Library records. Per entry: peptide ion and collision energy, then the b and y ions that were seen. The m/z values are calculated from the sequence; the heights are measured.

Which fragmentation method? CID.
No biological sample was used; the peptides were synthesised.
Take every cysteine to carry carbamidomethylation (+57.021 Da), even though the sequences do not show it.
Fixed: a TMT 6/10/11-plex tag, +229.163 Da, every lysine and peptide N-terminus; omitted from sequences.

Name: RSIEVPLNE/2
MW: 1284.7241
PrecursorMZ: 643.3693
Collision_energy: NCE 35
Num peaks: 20
262.103 110 y2+
358.219 130 b4++
375.187 20 y3+
386.271 40 b1+
407.753 140 b5++
456.279 260 b6++
472.240 420 y4+
473.303 90 b2+
512.821 260 b7++
569.843 999 b8++
571.309 380 y5+
586.387 80 b3+
700.351 30 y6+
715.430 370 b4+
813.435 50 y7+
814.498 649 b5+
900.467 10 y8+
911.551 40 b6+
1024.635 150 b7+
1138.678 10 b8+

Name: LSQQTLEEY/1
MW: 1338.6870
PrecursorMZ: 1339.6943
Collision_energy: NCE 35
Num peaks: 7
430.286 30 b2+
558.345 100 b3+
686.403 220 b4+
787.451 300 b5+
900.535 380 b6+
1029.578 809 b7+
1158.620 999 b8+

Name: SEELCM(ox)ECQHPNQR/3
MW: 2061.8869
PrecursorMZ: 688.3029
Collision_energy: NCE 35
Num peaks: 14
326.170 43 y5++
470.214 43 y7++
514.273 999 y4+
575.287 217 b3+
651.332 217 y5+
744.811 87 y11++
775.318 434 b10++
779.391 87 y6+
848.402 130 b5+
880.866 43 b12++
939.421 87 y7+
944.895 130 b13++
1124.480 87 b7+
1412.569 87 b9+

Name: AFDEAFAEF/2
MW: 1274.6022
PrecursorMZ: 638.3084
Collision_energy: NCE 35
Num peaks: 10
295.129 166 y2+
366.166 111 y3+
513.234 111 y4+
563.303 111 b3+
584.271 55 y5+
692.345 55 b4+
763.382 500 b5+
910.451 999 b6+
981.488 777 b7+
1110.531 444 b8+

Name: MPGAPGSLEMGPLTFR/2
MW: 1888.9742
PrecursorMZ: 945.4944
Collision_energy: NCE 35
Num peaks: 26
361.211 400 b1+
423.235 20 y3+
458.263 20 b2+
515.285 100 b3+
586.322 260 b4+
633.372 50 y5+
652.837 150 y12++
688.356 20 y13++
690.393 130 y6+
740.396 10 b6+
765.393 290 y15++
821.434 280 y7+
827.428 30 b7+
950.476 80 y8+
1063.560 60 y9+
1069.555 140 b9+
1150.593 40 y10+
1200.595 60 b10+
1207.614 50 y11+
1257.617 60 b11+
1304.667 589 y12+
1375.704 40 y13+
1432.725 60 y14+
1467.754 20 b13+
1529.778 999 y15+
1715.870 20 b15+

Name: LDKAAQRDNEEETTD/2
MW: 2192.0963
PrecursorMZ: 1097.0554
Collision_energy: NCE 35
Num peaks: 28
343.254 30 b1+
458.281 340 b2+
465.183 10 y4+
621.390 80 b7++
678.904 529 b8++
723.268 10 y6+
735.925 220 b9++
800.446 360 b10++
815.539 100 b3+
837.311 50 y7+
864.968 609 b11++
868.418 999 y13++
886.576 100 b4+
925.932 80 y14++
929.489 759 b12++
952.338 10 y8+
957.613 180 b5+
980.013 240 b13++
1030.537 440 b14++
1085.672 20 b6+
1108.439 30 y9+
1236.497 20 y10+
1241.773 40 b7+
1307.535 50 y11+
1356.800 260 b8+
1378.572 70 y12+
1735.830 210 y13+
1850.857 40 y14+

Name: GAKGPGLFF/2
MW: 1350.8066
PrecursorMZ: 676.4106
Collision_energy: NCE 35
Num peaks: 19
287.192 20 b1+
313.155 30 y2+
358.229 60 b2+
386.758 80 b4++
435.284 20 b5++
463.795 350 b6++
483.260 40 y4+
497.800 20 y7++
520.337 889 b7++
580.313 500 y5+
593.871 999 b8++
637.334 60 y6+
715.487 70 b3+
772.508 60 b4+
926.582 20 b6+
994.592 40 y7+
1039.666 50 b7+
1065.629 20 y8+
1186.735 10 b8+

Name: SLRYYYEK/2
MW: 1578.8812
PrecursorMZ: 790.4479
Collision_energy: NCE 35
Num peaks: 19
317.202 100 b1+
375.229 60 b4++
376.276 899 y1+
430.286 120 b2+
505.318 260 y2+
538.292 40 b6++
575.808 80 y6++
586.387 340 b3+
602.814 260 b7++
632.350 200 y7++
668.382 360 y3+
749.451 180 b4+
831.445 320 y4+
912.514 120 b5+
994.508 859 y5+
1075.577 200 b6+
1150.609 40 y6+
1204.620 999 b7+
1263.693 40 y7+

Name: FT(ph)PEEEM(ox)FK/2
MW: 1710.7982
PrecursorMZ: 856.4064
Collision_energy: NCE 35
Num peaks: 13
376.276 90 y1+
377.239 40 b1+
523.344 20 y2+
558.253 190 b2+
668.291 60 y8++
670.380 30 y3+
784.348 100 b4+
799.422 60 y4+
913.391 30 b5+
928.465 40 y5+
1042.433 20 b6+
1154.560 999 y7+
1336.537 20 b8+

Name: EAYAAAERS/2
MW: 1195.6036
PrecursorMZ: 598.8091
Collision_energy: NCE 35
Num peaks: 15
262.151 209 y2+
359.213 209 b1+
391.194 46 y3+
430.250 209 b2+
462.231 46 y4+
533.268 139 y5+
546.288 999 b8++
593.313 70 b3+
604.305 46 y6+
664.350 302 b4+
735.387 418 b5+
767.368 232 y7+
806.425 372 b6+
838.405 302 y8+
935.467 511 b7+